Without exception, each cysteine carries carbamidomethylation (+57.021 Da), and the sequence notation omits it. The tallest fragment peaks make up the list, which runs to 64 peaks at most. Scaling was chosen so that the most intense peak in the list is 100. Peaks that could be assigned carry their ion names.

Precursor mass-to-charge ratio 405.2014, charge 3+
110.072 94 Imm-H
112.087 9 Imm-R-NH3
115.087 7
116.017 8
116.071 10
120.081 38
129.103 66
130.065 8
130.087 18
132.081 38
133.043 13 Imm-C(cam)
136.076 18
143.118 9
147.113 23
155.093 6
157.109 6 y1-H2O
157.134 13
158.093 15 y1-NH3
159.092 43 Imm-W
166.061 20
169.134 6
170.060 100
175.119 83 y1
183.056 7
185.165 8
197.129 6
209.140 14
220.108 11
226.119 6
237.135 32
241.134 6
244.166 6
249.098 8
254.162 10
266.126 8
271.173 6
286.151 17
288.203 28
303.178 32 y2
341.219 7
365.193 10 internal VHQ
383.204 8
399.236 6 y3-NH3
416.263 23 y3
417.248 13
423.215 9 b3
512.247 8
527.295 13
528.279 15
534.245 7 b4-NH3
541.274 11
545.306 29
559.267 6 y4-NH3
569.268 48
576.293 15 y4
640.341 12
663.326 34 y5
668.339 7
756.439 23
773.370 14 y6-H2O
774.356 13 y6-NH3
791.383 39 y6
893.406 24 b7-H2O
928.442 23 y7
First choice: WVHQSCLQR, probability 99%
Modified residues: only the fixed ones; Molecular formula: C52H80N18O14S; Calculated mass: 1212.5822 Da; Error: +0.1 ppm; Measured neutral mass: 1212.582 Da

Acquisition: The study's record names Spodoptera frugiperda and Trichoplusia ni. Experimental condition: strain: Sf21; material: cells; extract: tryptic peptides, high pH reversed-phase prefractionated; method: MaxQuant Andromeda peak list, HCD FTMS. Peptides were generated by digestion with trypsin. The peak lists were processed by MaxQuant, which moves fragments of known charge to their 1+ m/z.